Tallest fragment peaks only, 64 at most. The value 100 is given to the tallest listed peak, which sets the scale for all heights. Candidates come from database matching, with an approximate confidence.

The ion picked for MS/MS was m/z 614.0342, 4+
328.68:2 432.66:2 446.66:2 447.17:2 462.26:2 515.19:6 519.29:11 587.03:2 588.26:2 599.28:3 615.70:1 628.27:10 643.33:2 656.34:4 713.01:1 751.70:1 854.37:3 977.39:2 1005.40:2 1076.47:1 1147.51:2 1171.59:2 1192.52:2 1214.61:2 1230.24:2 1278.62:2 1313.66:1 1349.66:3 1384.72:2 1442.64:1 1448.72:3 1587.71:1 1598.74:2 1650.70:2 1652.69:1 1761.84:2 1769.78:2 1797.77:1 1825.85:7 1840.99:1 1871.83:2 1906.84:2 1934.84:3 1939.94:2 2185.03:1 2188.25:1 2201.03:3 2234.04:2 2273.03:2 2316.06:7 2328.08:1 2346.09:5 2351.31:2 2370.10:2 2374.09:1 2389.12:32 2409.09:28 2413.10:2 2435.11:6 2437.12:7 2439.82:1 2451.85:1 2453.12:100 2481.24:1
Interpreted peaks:
  462.26 y4
  519.29 y5 +G
  656.34 y6 +H
  328.68 y6++
  1278.62 y11
  1349.66 y12 +A
  1448.72 y13 +V
  1825.85 y16 +PE[+37.9469]L
  2201.03 y19 +FDL
  2316.06 y20 +D
  515.19 b4
  628.27 b5 +L
  446.66 b7++ +PE[+37.9469]
  1005.40 b8 +L
  588.26 b10++ +VA
  1650.70 b14
  1797.77 b15 +F
  1934.84 b16 +H
  1384.72 y13-CH4SO
  977.39 a8
  1769.78 a15
  1906.84 a16
  2453.12 precursor
Ranked matches:
#1 HDFDLPELVATM[+15.9949]LNFHGVSTR with a calcium ion in place of two protons (+37.947 Da) (unlocalised) - 90%
Measured neutral mass: 2452.108 Da

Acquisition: The specimen is from Mus musculus. The sample: treatment: proximity-dependent biotinylation of Lima1 interactors; extract: anti-biotin antibody enrichment of biotinylated peptides. Peptides were generated by digestion with trypsin. Recorded on timsTOF Pro. These are deconvoluted peaks, so an ion of higher charge, the precursor included, can appear at its 1+ m/z.